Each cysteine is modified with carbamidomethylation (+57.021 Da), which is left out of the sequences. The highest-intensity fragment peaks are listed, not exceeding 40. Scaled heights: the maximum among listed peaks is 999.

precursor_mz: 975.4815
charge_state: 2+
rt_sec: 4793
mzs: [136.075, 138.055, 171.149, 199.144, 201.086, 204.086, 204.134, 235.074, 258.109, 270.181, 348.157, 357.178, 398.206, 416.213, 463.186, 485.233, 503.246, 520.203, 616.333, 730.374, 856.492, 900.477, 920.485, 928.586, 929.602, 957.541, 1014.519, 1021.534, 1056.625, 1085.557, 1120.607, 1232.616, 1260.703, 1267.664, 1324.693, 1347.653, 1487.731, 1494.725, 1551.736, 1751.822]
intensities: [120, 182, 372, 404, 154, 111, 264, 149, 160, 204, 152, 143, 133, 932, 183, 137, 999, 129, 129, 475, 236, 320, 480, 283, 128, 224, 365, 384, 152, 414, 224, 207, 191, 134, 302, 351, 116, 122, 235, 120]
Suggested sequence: VVAEGFDFANGINISPDGK, 99%
Mods: none
Calculated monoisotopic mass: 1948.9531 Da
Mass error: -2.4 ppm
Protein match: Serum paraoxonase/arylesterase 1 (PON1, P27169)
Residues: 215-233
Protein's organism: Homo sapiens
Observed mass: 1948.948 Da
Residues whose order the peaks leave open: G11-I12, P16-D17, G18-K19
Peak annotations:
503.246: y5
416.213: y4
730.374: y7
1085.557: y11
199.144: b2
171.149: a2
1014.519: y10
1347.653: y13
900.477: y9
204.134: y2
1551.736: y15
1232.616: y12
270.181: b3
258.109: internal AEG
201.086: internal AE
357.178: internal VAEG
485.233: y5-18
398.206: y4-18
616.333: y6
1494.725: y14
1751.822: y17

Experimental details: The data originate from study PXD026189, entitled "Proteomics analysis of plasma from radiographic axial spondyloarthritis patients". Species of origin: Homo sapiens. Sample conditions: material: depleted plasma; treatment: adalimumab; clinical group: axial spondyloarthritis, non-responder. The proteins were cleaved with trypsin. These spectra were measured on Q Exactive HF.